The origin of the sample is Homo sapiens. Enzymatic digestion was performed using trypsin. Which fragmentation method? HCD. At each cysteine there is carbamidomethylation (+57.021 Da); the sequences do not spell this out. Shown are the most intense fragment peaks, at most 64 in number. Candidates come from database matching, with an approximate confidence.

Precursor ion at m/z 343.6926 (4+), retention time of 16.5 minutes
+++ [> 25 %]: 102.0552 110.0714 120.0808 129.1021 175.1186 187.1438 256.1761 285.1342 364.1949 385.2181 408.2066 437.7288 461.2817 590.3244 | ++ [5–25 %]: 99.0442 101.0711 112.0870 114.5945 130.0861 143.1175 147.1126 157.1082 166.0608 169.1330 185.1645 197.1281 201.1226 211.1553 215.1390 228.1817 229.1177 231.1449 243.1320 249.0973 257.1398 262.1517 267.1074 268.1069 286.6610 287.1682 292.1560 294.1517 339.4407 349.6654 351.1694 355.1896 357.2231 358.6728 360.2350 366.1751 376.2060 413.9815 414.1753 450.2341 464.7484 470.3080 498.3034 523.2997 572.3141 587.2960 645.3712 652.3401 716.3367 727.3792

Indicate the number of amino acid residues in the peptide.
It contains 11 residues.

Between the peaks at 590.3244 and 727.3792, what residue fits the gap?
The two peaks differ by 137.0548; this matches histidine (H), residue mass 137.0589.

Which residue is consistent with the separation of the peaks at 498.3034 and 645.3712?
The gap comes to 147.0678. The residue that fits is phenylalanine (F), residue mass 147.0684.

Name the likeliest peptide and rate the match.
{"RVEIFHETGKR": 0.99}

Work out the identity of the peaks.
102.0552 = immonium E; 110.0714 = immonium H; 112.0870 = immonium R-NH3; 120.0808 = b2-NH3 2+; 157.1082 = y1-H2O; 175.1186 = y1; 201.1226 = int. VE-CO; 228.1817 = a2; 229.1177 = int. VE; 231.1449 = y4 2+; 243.1320 = y6 3+; 249.0973 = int. HE-H2O; 256.1761 = b2; 257.1398 = int. FH-CO; 267.1074 = int. HE; 285.1342 = int. FH; 286.6610 = y5-H2O 2+; 287.1682 = int. TGK; 292.1560 = y7 3+; 355.1896 = y6-H2O 2+; 357.2231 = a3; 360.2350 = y3; 364.1949 = y6 2+; 385.2181 = b3; 414.1753 = int. FHE; 437.7288 = y7 2+; 461.2817 = y4; 470.3080 = a4; 498.3034 = b4; 572.3141 = y5-H2O; 590.3244 = y5; 645.3712 = b5; 727.3792 = y6
Probable co-eluting peptide: TLVEHVGM(ox)K, charge 3, m/z 343.85; its peaks: 147.1126 = y1; 215.1390 = b2; 351.1694 = y3; 450.2341 = y4; 587.2960 = y5; 716.3367 = y6